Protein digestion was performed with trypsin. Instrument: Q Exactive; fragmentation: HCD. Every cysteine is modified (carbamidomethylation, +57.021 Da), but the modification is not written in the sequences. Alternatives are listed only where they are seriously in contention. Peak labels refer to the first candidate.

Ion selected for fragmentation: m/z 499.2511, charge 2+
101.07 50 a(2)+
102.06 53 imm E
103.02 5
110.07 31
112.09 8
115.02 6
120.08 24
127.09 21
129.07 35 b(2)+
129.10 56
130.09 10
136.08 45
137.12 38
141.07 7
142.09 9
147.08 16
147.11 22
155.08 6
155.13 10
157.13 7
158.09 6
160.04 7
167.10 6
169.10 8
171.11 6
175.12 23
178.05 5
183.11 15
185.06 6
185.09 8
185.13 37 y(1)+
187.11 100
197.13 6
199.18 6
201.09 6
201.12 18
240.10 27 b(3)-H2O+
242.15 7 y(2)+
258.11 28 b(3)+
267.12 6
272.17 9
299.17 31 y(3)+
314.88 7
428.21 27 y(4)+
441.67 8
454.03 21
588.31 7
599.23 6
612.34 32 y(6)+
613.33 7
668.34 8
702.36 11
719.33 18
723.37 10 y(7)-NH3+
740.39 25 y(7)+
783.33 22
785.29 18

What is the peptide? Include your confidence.
GAEQLAEGGR[Label:13C(6)15N(4)]
Posterior probability: 99%

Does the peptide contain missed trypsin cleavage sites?
None.